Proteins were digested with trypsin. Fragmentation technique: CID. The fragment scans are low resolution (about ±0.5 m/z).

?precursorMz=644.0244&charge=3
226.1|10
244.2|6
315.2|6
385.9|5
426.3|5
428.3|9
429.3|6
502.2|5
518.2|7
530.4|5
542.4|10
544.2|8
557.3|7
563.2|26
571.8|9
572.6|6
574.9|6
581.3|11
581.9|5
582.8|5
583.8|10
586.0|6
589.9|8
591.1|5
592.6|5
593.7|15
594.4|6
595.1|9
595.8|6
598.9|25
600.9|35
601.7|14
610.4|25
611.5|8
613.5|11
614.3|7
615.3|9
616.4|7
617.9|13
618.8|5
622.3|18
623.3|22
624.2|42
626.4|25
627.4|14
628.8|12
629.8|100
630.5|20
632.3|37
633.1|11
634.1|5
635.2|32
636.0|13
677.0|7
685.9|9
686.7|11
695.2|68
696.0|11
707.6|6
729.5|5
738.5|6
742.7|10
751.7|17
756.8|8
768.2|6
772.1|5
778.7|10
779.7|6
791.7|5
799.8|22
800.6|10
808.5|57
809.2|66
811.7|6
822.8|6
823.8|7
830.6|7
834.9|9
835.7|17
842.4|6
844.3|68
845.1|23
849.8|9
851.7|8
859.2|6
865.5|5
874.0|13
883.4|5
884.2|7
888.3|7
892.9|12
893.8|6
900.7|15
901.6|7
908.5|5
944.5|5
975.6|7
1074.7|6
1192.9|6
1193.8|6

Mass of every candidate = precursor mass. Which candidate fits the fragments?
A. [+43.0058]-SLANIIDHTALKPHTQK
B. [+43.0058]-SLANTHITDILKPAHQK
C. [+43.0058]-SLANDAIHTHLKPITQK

Answer: A, [+43.0058]-SLANIIDHTALKPHTQK. Number of matched b and y ions: 16 for A, 11 for B and 13 for C.

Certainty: highly likely, 85%
Peak assignments: 610.4 (y5); 738.5 (y6); 581.3 (y10++); 695.2 (y12++); 751.7 (y13++); 808.5 (y14++); 844.3 (y15++); 563.2 (y15+++); 900.7 (y16++); 600.9 (y16+++); 244.2 (b2); 315.2 (b3); 542.4 (b5); 892.9 (b16++); 226.1 (b2-H2O); 611.5 (y5 M+1)